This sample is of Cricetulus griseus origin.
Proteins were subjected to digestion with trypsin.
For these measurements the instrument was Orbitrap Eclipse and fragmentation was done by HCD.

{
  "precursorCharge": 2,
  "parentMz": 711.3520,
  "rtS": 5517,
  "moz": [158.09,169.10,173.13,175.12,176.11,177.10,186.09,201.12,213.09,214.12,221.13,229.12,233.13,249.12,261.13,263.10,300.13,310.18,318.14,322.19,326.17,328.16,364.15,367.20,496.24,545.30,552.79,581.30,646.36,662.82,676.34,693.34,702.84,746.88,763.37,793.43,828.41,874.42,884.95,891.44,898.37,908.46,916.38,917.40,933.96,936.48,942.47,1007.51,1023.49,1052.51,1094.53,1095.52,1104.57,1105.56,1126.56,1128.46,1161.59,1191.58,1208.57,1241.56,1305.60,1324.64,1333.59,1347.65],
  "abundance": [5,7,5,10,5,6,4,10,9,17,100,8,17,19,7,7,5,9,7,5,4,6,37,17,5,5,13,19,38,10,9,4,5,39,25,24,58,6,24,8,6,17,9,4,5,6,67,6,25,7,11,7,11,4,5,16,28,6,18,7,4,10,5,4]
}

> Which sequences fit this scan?
#1 PYGPAEEEFVKR - 0.99

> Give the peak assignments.
1161.59 y10 | 581.30 y10++ | 233.13 a2 | 552.79 y9++ | 1104.57 y9 | 175.12 y1 | 1324.64 y11 | 662.82 y11++ | 261.13 b2 | 318.14 b3 | 936.48 y7 | 1007.51 y8 | 702.84 precursor-NH3++ | 158.09 y1-NH3

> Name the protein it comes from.
Small ribosomal subunit protein uS9m (Mrps9, G3H5N7), residues 226 to 237.

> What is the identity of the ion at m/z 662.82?
The annotation at m/z 662.82 is y11++, which stands for the last 11 residues (YGPAEEEFVKR), charge 2+.

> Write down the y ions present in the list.
y1, y7, y8, y9, y10 and y11.

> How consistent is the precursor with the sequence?
Error -6.5 ppm vs. calculated m/z 711.3566.